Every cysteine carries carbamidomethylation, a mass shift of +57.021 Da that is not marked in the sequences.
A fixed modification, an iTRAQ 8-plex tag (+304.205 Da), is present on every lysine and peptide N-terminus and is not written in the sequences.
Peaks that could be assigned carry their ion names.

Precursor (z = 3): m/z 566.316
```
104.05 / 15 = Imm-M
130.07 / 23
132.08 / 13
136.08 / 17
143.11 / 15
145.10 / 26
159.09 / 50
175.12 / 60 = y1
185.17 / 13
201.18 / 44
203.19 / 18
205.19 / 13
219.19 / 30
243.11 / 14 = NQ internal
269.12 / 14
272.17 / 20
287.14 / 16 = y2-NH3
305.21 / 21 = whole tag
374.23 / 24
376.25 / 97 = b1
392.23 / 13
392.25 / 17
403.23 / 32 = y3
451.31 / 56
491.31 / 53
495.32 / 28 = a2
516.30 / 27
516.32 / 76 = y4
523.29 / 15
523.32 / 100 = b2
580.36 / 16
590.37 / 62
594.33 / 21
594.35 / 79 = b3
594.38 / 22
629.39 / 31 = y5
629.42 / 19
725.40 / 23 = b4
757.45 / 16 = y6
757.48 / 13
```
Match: AFAMTNQILVER (very strong, 99%)
Modifications: only the fixed ones
Calculated mass: 1695.9285 Da
Matched intensity: 48%
Bonds covered: 9 of 11
Taxon: Felis catus
Order taken from the database: T5-N6, V10-E11

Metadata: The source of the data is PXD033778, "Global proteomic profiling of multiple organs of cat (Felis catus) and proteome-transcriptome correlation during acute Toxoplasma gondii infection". Derived from Felis catus. Experimental condition: time: 7 days post-infection. The digesting enzyme was trypsin. What were the spectra measured on? TripleTOF 5600.